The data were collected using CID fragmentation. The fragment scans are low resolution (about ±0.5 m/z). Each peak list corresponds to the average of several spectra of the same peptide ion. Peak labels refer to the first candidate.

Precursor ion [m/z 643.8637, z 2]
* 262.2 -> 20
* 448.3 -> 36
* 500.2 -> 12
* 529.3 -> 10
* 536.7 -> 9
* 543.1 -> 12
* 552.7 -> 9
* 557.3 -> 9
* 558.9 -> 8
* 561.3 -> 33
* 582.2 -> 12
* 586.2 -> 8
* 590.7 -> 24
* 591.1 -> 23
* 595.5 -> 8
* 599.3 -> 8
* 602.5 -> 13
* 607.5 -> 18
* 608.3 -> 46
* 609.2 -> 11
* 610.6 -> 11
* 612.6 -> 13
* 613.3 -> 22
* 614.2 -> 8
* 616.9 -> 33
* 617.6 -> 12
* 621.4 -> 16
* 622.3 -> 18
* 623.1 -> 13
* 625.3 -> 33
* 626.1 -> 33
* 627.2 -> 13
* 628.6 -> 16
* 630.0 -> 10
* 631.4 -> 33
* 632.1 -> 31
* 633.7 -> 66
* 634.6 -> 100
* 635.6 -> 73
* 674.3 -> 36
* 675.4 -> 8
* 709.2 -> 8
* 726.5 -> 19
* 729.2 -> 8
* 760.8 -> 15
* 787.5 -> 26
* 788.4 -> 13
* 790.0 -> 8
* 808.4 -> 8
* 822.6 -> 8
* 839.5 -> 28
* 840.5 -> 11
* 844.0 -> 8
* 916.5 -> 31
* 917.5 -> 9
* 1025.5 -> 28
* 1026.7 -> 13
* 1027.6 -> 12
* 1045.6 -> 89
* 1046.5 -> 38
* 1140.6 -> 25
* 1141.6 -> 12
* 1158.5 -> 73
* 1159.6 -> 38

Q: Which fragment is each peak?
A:
262.2 → y2
448.3 → y4
561.3 → y5
674.3 → y6
787.5 → y7
916.5 → y8
1045.6 → y9
1158.5 → y10
500.2 → b4
613.3 → b5
726.5 → b6
839.5 → b7
1025.5 → b9
1140.6 → b10
709.2 → b6-NH3
634.6 → prec-H2O(2+)
614.2 → b5 iso1
675.4 → y6 iso1
788.4 → y7 iso1
840.5 → b7 iso1
917.5 → y8 iso1
1026.7 → b9 iso1
1046.5 → y9 iso1
1141.6 → b10 iso1
1159.6 → y10 iso1

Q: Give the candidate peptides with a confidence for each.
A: {"KIEEIIIGEDK": 0.99}

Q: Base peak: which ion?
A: The m/z 634.6 peak is prec-H2O(2+), meaning the whole peptide after loss of water.

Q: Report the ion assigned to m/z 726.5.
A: For m/z 726.5, the assignment is b6: the first 6 residues (KIEEII), charge 1+.

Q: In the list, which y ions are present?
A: y2, y4, y5, y6, y7, y8, y9 and y10.